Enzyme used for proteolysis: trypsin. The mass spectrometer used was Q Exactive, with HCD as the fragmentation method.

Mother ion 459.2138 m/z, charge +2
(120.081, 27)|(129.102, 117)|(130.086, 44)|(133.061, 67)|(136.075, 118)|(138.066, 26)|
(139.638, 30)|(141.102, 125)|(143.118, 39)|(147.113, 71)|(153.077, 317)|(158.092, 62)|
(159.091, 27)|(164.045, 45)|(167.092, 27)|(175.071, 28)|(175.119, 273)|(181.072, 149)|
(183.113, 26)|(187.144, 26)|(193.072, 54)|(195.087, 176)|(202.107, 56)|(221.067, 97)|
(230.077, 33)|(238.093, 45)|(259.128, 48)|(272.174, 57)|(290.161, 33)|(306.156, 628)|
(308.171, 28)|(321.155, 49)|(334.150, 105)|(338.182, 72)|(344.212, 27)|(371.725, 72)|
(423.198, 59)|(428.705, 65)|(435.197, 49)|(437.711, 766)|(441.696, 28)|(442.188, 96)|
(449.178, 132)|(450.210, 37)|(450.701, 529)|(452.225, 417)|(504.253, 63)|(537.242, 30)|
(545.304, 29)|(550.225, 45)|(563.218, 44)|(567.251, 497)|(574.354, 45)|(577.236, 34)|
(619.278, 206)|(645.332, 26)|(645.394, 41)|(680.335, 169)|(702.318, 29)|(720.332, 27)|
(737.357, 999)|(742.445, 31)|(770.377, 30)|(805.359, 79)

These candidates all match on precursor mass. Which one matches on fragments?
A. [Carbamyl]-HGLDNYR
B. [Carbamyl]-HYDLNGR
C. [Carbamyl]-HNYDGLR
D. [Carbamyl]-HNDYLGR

A
The matched b and y ions number 8 for A, 3 for B, 3 for C and 3 for D.

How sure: probable, 90%
Ions assigned:
  136.075 Y immonium
  153.077 a1
  158.092 y1-NH3
  175.119 y1
  181.072 b1
  230.077 int(DN)
  238.093 b2
  321.155 y2-NH3
  338.182 y2
  435.197 y3-NH3
  450.210 p-H2O^2+
  450.701 p-NH3^2+
  452.225 y3
  550.225 y4-NH3
  563.218 b5-NH3
  567.251 y4
  680.335 y5
  720.332 y6-NH3
  737.357 y6